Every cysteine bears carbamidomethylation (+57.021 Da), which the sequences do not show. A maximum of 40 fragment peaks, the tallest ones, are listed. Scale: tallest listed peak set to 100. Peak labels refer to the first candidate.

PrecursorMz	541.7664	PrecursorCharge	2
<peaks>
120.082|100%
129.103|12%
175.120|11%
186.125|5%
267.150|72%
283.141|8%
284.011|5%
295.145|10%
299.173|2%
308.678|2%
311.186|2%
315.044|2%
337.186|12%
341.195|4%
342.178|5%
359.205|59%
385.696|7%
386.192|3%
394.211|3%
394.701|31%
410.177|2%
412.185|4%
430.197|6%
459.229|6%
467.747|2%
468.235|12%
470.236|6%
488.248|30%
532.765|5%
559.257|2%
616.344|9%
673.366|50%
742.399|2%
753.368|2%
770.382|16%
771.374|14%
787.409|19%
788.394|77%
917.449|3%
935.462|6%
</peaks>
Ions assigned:
- 175.12: y1 +R
- 359.21: y3 +PS
- 488.25: y4 +E
- 616.34: y5 +K
- 308.68: y5^2
- 673.37: y6 +G
- 337.19: y6^2
- 788.39: y7 +N[+0.9840]
- 394.70: y7^2
- 935.46: y8 +F
- 468.24: y8^2
- 295.15: b2 +FF
- 410.18: b3 +N[+0.9840]
- 341.20: y3-H2O
- 342.18: y3-NH3
- 470.24: y4-H2O
- 770.38: y7-H2O
- 771.37: y7-NH3
- 385.70: y7-H2O^2
- 917.45: y8-H2O
- 459.23: y8-H2O^2
- 267.15: a2
- 532.77: p-H2O^2
- 186.13: internal GK
- 430.20: internal N[+0.9840]GKE
- 120.08: immonium F
Match: FFN[+0.9840]GKEPSR (confidence 99%)
Elemental formula: C49H71N13O15 | Error: -0.9 ppm | Bonds covered: 7 of 8 | Measured neutral mass: 1081.518 Da | Residues the ladder does not order: P7-S8

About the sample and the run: This one is from Homo sapiens. The experiment used HCD for fragmentation.